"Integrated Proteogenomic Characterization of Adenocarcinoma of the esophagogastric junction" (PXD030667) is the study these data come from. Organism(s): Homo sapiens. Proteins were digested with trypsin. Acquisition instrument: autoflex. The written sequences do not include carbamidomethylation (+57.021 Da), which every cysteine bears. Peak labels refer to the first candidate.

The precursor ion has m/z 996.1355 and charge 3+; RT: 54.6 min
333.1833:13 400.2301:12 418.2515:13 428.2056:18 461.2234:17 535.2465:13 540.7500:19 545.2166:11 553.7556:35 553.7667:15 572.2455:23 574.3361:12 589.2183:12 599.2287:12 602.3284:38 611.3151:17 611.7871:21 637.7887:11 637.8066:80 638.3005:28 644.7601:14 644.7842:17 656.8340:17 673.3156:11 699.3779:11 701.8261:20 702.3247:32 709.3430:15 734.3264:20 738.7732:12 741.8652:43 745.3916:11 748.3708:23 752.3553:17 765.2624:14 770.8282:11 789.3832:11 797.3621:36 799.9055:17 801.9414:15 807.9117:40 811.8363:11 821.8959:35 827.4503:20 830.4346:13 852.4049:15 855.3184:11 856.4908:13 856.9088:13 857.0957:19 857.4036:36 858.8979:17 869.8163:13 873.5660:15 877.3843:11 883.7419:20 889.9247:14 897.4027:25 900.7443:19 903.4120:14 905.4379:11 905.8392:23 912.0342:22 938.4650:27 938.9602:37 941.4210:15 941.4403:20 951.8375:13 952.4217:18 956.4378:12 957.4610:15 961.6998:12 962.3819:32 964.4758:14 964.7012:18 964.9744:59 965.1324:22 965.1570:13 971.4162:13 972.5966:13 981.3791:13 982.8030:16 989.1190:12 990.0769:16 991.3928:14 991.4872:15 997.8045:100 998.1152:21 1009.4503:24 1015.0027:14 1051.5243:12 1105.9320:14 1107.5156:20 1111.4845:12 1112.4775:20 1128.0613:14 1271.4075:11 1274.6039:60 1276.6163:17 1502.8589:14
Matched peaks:
- 461.2234: y4
- 553.7556: y10++
- 637.8066: y12++
- 673.3156: y13++
- 734.3264: y6
- 889.9247: y18++
- 938.4650: y19++
- 938.9602: y19++ iso1
- 952.4217: y8
- 1009.4503: y9
- 1111.4845: b10
- 1274.6039: y12
Top candidate: ADQPPS(+79.97)PLPQPPPPAAAPAPGFACLPCGK
Confidence in the match: very likely, 90%
Mods: phosphorylation on S6 | Theoretical neutral mass: 2985.3918 Da | Precursor mass error: -2.4 ppm | Protein: Zinc finger protein 628 (ZNF628, Q5EBL2) | Protein's organism: Homo sapiens